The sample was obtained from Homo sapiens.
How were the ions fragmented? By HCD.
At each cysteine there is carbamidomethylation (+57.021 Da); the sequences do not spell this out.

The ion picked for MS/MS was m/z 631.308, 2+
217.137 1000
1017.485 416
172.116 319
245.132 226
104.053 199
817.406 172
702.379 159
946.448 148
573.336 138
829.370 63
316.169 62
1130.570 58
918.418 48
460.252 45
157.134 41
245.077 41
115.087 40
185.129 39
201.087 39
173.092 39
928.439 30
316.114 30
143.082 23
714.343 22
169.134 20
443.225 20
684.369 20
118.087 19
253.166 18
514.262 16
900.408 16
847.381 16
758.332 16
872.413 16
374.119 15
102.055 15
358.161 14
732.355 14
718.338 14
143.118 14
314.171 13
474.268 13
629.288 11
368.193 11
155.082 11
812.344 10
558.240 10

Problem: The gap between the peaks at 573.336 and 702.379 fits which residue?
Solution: The residue mass of glutamate (E) is 129.043, which matches the gap of 129.043.

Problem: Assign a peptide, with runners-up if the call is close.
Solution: MLAEDELRDAV (very high)

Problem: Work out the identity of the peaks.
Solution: 118.087 y(1) | 460.252 y(4) | 573.336 y(5) | 702.379 y(6) | 817.406 y(7) | 946.448 y(8) | 1017.485 y(9) | 1130.570 y(10) | 245.132 b(2) | 316.169 b(3) | 443.225 y(4)-NH3 | 684.369 y(6)-H2O | 928.439 y(8)-H2O | 217.137 a(2) | 157.134 int. LA-CO | 173.092 int. AE-CO | 185.129 int. LA | 201.087 int. AE | 245.077 int. ED | 314.171 int. LAE | 316.114 int. AED | 358.161 int. DEL | 374.119 int. EDE | 514.262 int. DELR | 102.055 imm E | 104.053 imm M

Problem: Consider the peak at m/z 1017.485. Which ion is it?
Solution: Peak m/z 1017.485 -> y(9): the last 9 residues (AEDELRDAV), charge 1+.

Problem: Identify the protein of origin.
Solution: ADP-ribosylation factor 1 (ARF1, P84077), residues 110 to 120; the same sequence is also encoded elsewhere (other genes: 1).

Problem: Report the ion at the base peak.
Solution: The signal at m/z 217.137 is annotated a(2): the first 2 residues (ML), charge 1+, minus CO.